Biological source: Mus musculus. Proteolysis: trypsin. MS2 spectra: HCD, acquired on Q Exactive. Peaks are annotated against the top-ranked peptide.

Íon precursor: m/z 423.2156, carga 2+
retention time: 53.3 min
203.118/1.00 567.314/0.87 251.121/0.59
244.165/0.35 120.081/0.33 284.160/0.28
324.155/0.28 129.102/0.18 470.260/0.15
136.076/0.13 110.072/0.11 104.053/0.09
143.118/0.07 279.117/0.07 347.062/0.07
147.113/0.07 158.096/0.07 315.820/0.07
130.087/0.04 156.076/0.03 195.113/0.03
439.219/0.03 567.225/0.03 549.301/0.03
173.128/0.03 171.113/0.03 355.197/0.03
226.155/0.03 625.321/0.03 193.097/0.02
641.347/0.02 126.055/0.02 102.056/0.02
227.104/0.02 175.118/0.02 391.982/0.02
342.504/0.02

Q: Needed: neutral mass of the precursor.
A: Computed: 844.417 Da. Method: (m/z − 1.00728) × 2.

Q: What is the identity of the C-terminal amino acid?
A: Residue: lysine (K).

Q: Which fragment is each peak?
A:
  147.113 y1
  244.165 y2
  470.260 y4
  567.314 y5
  284.160 y5^2
  279.117 b2
  129.102 y1-H2O
  130.087 y1-NH3
  226.155 y2-H2O
  355.197 y3-H2O
  549.301 y5-H2O
  251.121 a2
  195.113 internal-PP
  227.104 internal-PE
  324.155 internal-PPE
  102.056 imm. E
  104.053 imm. M
  120.081 imm. F

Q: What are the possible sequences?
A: FMPPEPK
Assignment confidence: high, 90%

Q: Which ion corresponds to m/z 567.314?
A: The peak at m/z 567.314 is y5: the last 5 residues (PPEPK), charge 1+.